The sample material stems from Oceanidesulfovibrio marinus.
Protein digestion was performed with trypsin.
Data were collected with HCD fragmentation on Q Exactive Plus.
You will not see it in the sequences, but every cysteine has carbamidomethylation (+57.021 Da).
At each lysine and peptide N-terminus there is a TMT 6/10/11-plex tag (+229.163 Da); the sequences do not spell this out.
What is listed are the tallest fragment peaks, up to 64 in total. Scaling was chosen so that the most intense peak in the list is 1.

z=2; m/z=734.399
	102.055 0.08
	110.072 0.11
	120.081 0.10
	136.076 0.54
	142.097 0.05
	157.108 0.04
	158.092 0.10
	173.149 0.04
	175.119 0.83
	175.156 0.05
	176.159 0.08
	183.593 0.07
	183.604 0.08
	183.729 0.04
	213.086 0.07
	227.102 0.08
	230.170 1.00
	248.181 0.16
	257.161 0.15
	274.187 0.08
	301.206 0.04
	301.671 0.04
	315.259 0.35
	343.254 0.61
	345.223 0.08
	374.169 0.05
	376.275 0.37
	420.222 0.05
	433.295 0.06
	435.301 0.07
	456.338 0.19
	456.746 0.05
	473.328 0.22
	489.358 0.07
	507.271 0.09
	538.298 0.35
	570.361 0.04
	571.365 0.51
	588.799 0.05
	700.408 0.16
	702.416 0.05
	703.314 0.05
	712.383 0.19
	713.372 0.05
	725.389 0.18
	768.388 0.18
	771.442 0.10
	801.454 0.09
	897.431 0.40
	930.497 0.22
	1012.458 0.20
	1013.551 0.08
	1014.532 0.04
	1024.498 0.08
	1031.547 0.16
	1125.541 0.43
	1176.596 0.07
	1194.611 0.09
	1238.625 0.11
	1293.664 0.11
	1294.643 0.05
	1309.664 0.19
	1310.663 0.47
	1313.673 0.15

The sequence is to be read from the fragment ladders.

The precursor has m/z 734.399 and charge 2+, which gives a neutral mass of 1466.783 Da.

y series read C-terminus first; origin at water plus a proton (19.018):
y1 175.119: +156.101 = R
y2 274.187: +99.068 = V
y4 538.298: +264.111 = a mass that would fit T + Y
y6 768.388: +230.090 = a mass that would fit E + T, or M + V
y7 897.431: +129.043 = E
y8 1012.458: +115.027 = D
y9 1125.541: +113.083 = L/I
What is left from the last y ion to MH+: 342.25 = L/I with the terminal +229.16

Here is the b series, read from the N-terminus and starting from a proton (1.007):
b1 343.254: +342.247 = L/I with the terminal +229.16
b2 456.338: +113.084 = L/I
b3 571.365: +115.027 = D
b4 700.408: +129.043 = E
b5 801.454: +101.046 = T
b6 930.497: +129.043 = E
b7 1031.547: +101.050 = T
b8 1194.611: +163.064 = Y
From the final b ion to the whole peptide (MH+ minus water): 255.17 = a mass that would fit R + V

This spectrum was matched to IIDETETYVR, which has a computed mass of 1466.782 Da. These steps cannot tell L from I.

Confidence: 99%
Interpreted peaks: {"Imm-E": 102.06, "Imm-Y": 136.08, "y1-H2O": 157.11, "y1-NH3": 158.09, "y1": 175.12, "whole tag": 230.17, "y2-NH3": 257.16, "y2": 274.19, "a1": 315.26, "b1": 343.25, "y3-NH3": 420.22, "b2": 456.34, "y4": 538.30, "b3": 571.37, "b4": 700.41, "parent-H2O²⁺": 725.39, "y6": 768.39, "b5": 801.45, "y7": 897.43, "b6": 930.50, "y8": 1012.46, "b7": 1031.55, "y9": 1125.54, "b8-H2O": 1176.60, "b8": 1194.61}